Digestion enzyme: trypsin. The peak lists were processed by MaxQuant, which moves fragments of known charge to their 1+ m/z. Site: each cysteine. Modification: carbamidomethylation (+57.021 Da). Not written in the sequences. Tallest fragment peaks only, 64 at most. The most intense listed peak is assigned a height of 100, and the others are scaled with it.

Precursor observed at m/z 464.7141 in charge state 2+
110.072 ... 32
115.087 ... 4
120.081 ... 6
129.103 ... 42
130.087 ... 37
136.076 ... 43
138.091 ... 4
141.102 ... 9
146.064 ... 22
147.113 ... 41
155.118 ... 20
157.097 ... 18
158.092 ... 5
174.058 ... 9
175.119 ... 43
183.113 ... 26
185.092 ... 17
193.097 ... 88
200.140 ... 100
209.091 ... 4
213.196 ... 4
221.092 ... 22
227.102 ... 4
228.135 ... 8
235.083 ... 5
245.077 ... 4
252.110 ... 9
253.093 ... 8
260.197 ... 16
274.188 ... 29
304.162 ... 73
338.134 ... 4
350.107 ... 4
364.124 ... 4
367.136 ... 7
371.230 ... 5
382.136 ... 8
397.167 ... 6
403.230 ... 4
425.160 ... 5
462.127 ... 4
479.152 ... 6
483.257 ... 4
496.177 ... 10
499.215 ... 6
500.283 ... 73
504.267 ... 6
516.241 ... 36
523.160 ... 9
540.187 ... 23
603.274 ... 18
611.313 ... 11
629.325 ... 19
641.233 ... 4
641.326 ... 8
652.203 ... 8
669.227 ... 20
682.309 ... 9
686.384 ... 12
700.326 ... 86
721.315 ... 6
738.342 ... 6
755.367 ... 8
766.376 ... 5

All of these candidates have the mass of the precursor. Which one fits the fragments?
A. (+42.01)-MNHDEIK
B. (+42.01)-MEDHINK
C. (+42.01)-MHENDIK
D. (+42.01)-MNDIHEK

The answer is A. The number of matched b and y ions is 9 for A, 3 for B, 5 for C and 4 for D.

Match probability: 0.99
Fragment annotation:
y1+	147.113
y2+	260.197
y4+	504.267
y5+	641.326
y6+	755.367
b1+	174.058
b3+	425.160
b4+	540.187
b5+	669.227
y1-H2O+	129.103
y1-NH3+	130.087
y3-H2O+	371.230
y6-NH3+	738.342
b4-NH3+	523.160
b5-NH3+	652.203
a1+	146.064
a3+	397.167
a5+	641.233
internal-HDE-H2O	364.124
internal-NHD	367.136
internal-HDE	382.136
internal-NHDE	496.177
imm. H	110.072